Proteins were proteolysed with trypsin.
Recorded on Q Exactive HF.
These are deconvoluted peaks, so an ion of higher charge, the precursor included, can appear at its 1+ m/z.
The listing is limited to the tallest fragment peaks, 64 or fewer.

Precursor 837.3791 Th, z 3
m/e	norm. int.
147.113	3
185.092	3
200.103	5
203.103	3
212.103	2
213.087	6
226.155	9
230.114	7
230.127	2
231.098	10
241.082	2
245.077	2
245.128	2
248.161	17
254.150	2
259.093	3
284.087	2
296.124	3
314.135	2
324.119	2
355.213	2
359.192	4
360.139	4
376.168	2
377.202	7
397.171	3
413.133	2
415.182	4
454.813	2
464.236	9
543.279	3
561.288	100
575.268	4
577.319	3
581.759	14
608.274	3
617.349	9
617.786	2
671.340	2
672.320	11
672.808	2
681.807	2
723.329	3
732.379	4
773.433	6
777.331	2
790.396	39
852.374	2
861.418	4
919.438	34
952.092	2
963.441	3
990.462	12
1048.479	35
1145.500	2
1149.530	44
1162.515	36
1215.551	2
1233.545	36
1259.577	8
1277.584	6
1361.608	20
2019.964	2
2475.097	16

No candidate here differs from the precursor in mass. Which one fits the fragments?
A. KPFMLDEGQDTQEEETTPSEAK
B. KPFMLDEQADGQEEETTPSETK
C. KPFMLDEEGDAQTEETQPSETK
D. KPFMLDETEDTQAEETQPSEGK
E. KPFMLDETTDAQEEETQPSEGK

C fits best. The counts of b and y ions that match are 5 for A, 9 for B, 20 for C, 5 for D and 5 for E.

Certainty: 99%
Assignments: 561.29 y5; 1149.53 y10; 790.40 y7; 1162.52 b10; 1233.55 b11; 1048.48 y9; 919.44 y8; 1361.61 b12; 248.16 y2; 581.76 b10 2+; 990.46 b8; 672.32 y6-NH3; 231.10 internal TE; 226.16 b2; 617.35 b5; 464.24 y4; 1259.58 y11-H2O; 377.20 y3; 230.11 internal QT; 1277.58 y11; 213.09 internal TE-H2O; 200.10 internal AQ; 861.42 b7; 359.19 y3-H2O; 575.27 y10 2+; 360.14 internal TEE; 732.38 b6; 415.18 internal PSET; 543.28 y5-H2O; 203.10 internal TE-CO; 608.27 b11-H2O 2+; 296.12 internal PSE-H2O; 185.09 internal PS; 259.09 internal EE; 147.11 y1; 241.08 internal EE-H2O; 245.13 internal PF; 212.10 internal QT-H2O; 355.21 b3-H2O; 671.34 y6-H2O; 376.17 internal PFM; 245.08 internal DE; 314.14 internal PSE